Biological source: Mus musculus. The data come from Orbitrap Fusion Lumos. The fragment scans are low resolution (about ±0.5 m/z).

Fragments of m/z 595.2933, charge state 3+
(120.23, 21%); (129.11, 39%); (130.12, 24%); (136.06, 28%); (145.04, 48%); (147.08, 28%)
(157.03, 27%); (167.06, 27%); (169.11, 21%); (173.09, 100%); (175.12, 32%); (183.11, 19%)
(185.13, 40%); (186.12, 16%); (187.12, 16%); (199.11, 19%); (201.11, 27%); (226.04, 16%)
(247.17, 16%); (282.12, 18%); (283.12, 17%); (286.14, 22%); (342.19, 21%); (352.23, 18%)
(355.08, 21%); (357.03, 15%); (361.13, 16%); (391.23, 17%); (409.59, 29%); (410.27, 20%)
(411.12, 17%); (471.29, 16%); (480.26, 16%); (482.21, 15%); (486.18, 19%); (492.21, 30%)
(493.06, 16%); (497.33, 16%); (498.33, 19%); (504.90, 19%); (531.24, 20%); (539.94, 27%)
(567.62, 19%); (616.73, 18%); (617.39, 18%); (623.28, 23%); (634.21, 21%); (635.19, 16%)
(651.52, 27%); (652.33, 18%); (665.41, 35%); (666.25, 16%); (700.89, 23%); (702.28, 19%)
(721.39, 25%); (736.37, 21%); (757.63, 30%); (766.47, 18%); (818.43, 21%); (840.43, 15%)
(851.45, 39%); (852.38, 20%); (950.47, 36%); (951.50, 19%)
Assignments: y1 175.12, y3 391.23, y4 492.21, y5 623.28, y6 736.37, y7 851.45, y8 950.47, y9²⁺ 539.94, y11²⁺ 616.73, b2 173.09, b3 286.14, y12-H3PO4²⁺ 651.52, y14-H3PO4²⁺ 757.63, a2 145.04, y7 isotope 852.38, y8 isotope 951.50
Top candidate: TALVS(ph)PGKVDLMTSER [99%]
PTMs: phosphorylation on S5
Molecular formula: C72H127N20O28PS
Calculated monoisotopic mass: 1782.8587 Da
Precursor mass error: -0.4 ppm
From protein: G protein-regulated inducer of neurite outgrowth 1 (Gprin1, Q3UNH4)
Taxon: Mus musculus